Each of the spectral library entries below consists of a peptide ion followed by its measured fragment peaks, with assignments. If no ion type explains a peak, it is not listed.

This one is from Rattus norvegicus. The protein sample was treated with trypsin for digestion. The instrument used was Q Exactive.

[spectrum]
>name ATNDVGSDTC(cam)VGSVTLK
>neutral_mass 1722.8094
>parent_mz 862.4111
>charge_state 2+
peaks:
[129.102:571] (y1-H2O)
[130.086:167] (y1-NH3)
[145.097:124] (a2)
[147.112:357] (y1)
[155.081:127] (b2-H2O)
[173.091:303] (b2)
[230.076:356] (internal ND)
[260.198:204] (y2)
[269.126:121] (b3-H2O)
[287.134:97] (b3)
[331.121:213] (internal TND)
[361.242:254] (y3)
[384.150:96] (b4-H2O)
[402.159:720] (b4)
[460.309:95] (y4)
[473.232:193] (a5)
[501.226:135] (b5)
[547.341:86] (y5)
[604.371:374] (y6)
[1079.533:103] (y10)
[1166.563:221] (y11)
[1205.589:153] (y12-H2O)
[1223.577:999] (y12)
[1322.648:134] (y13)
Conf.: 99%